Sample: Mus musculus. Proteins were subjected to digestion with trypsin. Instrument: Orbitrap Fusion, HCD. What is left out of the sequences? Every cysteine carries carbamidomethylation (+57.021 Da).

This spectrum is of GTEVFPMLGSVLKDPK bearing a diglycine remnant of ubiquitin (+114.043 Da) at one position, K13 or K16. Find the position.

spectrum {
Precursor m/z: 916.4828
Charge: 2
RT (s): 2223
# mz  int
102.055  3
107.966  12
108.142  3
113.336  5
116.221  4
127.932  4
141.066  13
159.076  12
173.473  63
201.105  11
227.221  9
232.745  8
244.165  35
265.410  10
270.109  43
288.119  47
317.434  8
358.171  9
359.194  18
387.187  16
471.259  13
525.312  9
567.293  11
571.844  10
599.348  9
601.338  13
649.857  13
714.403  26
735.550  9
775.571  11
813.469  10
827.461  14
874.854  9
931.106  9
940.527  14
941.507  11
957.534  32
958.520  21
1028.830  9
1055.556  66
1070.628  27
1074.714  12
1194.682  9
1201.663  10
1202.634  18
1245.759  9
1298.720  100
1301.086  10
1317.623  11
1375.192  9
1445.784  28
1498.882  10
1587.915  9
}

The modification is placed on K13, which gives GTEVFPMLGSVLK[GG]DPK. The modification must be on K13, not on K16, to fit y_2 at 244.165 and y_3 at 359.194.

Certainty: 0.99
Fragment matches:
Imm-E: 102.055
b_2-H2O: 141.066
b_2: 159.076
y_2: 244.165
b_3-H2O: 270.109
b_3: 288.119
internal K[GG]D: 358.171
y_3: 359.194
b_4: 387.187
internal LK[GG]D: 471.259
y_4: 601.338
y_11^2: 649.857
y_5: 714.403
y_6: 813.469
y_8-NH3: 940.527
y_8: 957.534
y_9: 1070.628
y_10: 1201.663
y_11: 1298.720
y_12: 1445.784